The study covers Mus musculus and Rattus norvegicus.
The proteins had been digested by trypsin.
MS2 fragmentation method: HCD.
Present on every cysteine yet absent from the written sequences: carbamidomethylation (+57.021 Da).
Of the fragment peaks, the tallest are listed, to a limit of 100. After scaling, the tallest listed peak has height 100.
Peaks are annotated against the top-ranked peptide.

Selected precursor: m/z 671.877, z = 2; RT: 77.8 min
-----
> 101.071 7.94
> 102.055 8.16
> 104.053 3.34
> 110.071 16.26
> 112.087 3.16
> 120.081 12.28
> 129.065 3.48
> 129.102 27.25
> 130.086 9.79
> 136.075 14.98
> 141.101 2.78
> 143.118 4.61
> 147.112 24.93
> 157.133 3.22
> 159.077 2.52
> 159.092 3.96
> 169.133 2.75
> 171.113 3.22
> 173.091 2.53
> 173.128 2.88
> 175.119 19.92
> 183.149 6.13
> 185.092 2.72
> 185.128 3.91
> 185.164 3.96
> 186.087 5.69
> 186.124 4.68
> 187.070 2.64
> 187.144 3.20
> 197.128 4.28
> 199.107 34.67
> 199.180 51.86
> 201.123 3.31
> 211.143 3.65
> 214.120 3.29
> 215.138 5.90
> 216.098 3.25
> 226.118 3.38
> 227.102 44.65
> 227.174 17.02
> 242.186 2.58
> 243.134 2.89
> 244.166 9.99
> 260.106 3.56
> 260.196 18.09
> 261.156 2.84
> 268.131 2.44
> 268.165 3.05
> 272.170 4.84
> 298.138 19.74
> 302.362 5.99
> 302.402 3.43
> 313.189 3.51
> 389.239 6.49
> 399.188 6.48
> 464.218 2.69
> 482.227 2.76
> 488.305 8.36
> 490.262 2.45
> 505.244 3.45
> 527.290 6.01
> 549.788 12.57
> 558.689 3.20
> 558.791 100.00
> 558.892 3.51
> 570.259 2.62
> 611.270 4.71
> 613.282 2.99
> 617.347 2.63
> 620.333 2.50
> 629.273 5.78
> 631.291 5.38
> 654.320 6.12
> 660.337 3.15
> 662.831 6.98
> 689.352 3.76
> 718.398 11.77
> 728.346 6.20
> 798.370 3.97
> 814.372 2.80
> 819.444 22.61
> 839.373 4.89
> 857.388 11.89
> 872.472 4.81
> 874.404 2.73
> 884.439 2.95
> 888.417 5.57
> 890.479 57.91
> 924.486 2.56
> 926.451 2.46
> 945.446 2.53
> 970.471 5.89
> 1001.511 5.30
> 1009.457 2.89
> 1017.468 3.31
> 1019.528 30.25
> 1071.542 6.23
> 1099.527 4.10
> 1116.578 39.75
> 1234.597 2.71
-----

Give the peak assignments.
[(147.11, "y1 +K"), (260.20, "y2 +I"), (389.24, "y3 +E"), (488.31, "y4 +V"), (617.35, "y5 +E"), (718.40, "y6 +T"), (819.44, "y7 +T"), (890.48, "y8 +A"), (1019.53, "y9 +E"), (1116.58, "y10 +P"), (558.79, "y10 2+"), (227.17, "b2 +LL"), (129.10, "y1-H2O"), (130.09, "y1-NH3"), (242.19, "y2-H2O"), (872.47, "y8-H2O"), (1001.51, "y9-H2O"), (549.79, "y10-H2O 2+"), (199.18, "a2"), (173.09, "AT internal"), (183.15, "LP-CO internal"), (199.11, "PE-CO internal"), (211.14, "LP internal"), (215.14, "EI-CO internal"), (227.10, "PE internal"), (243.13, "EI internal"), (298.14, "PEA internal"), (399.19, "PEAT internal"), (629.27, "PEATTE internal"), (102.06, "immonium E")]

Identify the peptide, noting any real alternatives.
  LLPEATTEVEIK, confident, 99%

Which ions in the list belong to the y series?
y1, y2, y3, y4, y5, y6, y7, y8, y9 and y10.

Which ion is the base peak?
The identity of the m/z 558.791 peak is y10 2+: the last 10 residues (PEATTEVEIK), charge 2+.